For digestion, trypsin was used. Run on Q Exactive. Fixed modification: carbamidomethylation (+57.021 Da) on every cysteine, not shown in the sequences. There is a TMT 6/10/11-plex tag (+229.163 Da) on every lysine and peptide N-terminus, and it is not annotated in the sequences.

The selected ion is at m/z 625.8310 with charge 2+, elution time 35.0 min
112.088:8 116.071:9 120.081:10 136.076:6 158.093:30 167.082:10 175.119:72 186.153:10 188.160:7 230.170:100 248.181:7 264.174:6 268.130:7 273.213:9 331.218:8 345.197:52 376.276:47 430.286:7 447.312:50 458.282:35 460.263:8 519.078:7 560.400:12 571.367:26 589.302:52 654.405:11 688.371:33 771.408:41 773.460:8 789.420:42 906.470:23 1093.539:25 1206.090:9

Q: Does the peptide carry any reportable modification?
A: The answer is no.

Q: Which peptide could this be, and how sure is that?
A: DLLTTMGDR [almost certain]

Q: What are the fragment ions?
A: imm(R-17) 112.09 | y1-17 158.09 | y1 175.12 | cleaved tag 230.17 | b1 345.20 | a2 430.29 | b2 458.28 | b3 571.37 | b4-18 654.41 | b5 773.46 | y8 906.47
Likely interfering peptide: TEEVTIPSTELAK (3+, m/z 626.02): y1 376.28 | y2 447.31 | b2 460.26 | y3 560.40 | b3 589.30 | b4 688.37 | b5 789.42